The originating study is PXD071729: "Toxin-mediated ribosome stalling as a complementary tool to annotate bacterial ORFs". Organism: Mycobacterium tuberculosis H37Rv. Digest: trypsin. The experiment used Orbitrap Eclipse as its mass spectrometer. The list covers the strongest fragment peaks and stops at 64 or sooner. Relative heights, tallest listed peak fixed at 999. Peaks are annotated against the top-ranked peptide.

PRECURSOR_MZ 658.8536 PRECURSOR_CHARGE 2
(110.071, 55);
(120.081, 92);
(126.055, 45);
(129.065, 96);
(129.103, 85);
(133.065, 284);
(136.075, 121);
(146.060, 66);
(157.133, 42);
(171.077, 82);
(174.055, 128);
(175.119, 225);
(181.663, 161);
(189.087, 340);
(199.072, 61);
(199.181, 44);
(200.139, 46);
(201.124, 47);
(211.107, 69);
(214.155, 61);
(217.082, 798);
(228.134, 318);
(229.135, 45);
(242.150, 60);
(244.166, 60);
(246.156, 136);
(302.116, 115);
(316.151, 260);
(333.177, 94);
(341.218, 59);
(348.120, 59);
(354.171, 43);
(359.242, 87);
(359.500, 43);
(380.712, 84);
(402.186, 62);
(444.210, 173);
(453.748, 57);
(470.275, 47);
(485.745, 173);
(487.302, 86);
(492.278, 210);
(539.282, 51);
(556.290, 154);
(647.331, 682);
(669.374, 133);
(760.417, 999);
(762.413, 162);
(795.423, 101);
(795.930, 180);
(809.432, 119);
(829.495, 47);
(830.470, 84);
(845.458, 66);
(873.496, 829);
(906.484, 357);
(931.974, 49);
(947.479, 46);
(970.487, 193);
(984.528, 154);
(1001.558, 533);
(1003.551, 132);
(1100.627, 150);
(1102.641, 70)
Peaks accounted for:
* 175.119 = y1
* 246.156 = y2
* 359.242 = y3
* 487.302 = y4
* 647.331 = y5
* 760.417 = y6
* 380.712 = y6^2
* 873.496 = y7
* 1001.558 = y8
* 1100.627 = y9
* 217.082 = b2
* 316.151 = b3
* 444.210 = b4
* 470.275 = y4-17
* 984.528 = y8-17
* 199.072 = b2-18
* 539.282 = b5-18
* 189.087 = a2
* 200.139 = int VQ-28
* 214.155 = int QI-28
* 228.134 = int VQ
* 242.150 = int QI
* 341.218 = int VQI
ID: SEVQIIC(+57.02)QLAR
Confidence: near certain
Also possible: n/a
Modifications: carbamidomethylation on C7 | Elemental formula: C55H97N17O18S | Calculated monoisotopic mass: 1315.6918 Da | Backbone bonds with an ion: 9 of 10 | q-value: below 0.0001 | Source protein: Uncharacterized oxidoreductase Rv2900c (Rv2900c, P9WJP9) | Location: 569-579 | Taxon: Mycobacterium tuberculosis | Measured neutral mass: 1315.693 Da